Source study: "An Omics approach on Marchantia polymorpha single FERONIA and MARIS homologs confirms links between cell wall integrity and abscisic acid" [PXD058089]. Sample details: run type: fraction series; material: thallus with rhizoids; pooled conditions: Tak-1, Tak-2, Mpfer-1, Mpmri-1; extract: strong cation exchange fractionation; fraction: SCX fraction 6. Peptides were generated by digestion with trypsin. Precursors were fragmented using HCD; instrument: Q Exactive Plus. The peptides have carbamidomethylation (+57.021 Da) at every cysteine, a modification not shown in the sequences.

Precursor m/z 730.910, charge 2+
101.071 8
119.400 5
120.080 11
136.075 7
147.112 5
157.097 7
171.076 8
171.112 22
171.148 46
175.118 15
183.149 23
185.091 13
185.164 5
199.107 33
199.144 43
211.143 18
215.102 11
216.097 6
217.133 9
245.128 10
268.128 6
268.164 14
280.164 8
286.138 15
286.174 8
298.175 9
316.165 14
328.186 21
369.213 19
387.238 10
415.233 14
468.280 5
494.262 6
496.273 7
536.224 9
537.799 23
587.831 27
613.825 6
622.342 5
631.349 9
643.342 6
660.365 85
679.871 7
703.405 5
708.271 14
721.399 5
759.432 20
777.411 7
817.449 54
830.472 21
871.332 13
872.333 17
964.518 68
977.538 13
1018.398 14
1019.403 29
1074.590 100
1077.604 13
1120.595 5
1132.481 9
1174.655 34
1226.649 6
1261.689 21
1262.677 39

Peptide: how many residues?
The peptide has 14 residues.

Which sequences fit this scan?
#1 VVSTPFAVPSSLTR (prob. 99%)

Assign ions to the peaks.
120.080 -> immonium F; 157.097 -> internal PS-CO; 171.112 -> internal AV; 171.148 -> a2; 175.118 -> y1; 185.091 -> internal PS; 199.107 -> internal TP; 199.144 -> b2; 217.133 -> internal PF-CO; 245.128 -> internal PF; 268.128 -> internal STP-H2O; 268.164 -> b3-H2O; 286.138 -> internal STP; 286.174 -> b3; 316.165 -> internal PFA; 369.213 -> b4-H2O; 415.233 -> internal PFAV; 537.799 -> y10++; 643.342 -> y6-NH3; 660.365 -> y6; 759.432 -> y7; 830.472 -> y8; 977.538 -> y9; 1074.590 -> y10; 1262.677 -> y12

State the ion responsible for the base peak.
mz=1074.590; ion=y10; description=the last 10 residues (PFAVPSSLTR), charge 1+

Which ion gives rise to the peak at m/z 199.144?
At m/z 199.144 the ion is b2, which denotes the first 2 residues (VV), charge 1+.